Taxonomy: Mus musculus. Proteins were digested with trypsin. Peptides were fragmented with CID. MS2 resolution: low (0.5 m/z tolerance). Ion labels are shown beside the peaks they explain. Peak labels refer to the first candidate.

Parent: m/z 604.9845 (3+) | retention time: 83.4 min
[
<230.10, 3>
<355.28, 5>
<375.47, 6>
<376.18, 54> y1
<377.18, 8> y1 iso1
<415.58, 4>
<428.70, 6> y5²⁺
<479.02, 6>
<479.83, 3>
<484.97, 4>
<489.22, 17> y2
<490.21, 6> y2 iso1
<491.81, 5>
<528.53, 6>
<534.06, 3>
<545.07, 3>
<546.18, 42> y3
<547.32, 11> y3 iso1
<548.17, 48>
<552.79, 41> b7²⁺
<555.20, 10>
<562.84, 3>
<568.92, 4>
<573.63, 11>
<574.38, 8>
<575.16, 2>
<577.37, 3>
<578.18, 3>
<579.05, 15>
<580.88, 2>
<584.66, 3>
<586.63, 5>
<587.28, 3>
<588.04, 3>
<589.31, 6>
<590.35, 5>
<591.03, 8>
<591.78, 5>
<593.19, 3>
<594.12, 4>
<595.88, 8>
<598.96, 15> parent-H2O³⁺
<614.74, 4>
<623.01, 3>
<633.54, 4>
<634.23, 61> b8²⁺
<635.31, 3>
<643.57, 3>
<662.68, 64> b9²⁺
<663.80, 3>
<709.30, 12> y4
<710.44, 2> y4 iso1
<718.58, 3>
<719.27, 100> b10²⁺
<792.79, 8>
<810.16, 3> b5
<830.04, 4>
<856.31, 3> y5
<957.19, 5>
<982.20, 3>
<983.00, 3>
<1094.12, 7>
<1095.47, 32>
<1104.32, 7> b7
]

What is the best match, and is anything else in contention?
[TMT6plex]-GYC[Carbamidomethyl]EAFFYGLK[TMT6plex] (prob. 99%)

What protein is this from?
Archaemetzincin-2 (Amz2, Q400C8), residues 113 to 123.

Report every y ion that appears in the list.
y1, y2, y3, y4 and y5.

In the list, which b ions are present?
b5, b7, b8, b9 and b10.

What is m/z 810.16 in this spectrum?
m/z 810.16, ion b5, the first 5 residues (GYCEA), charge 1+.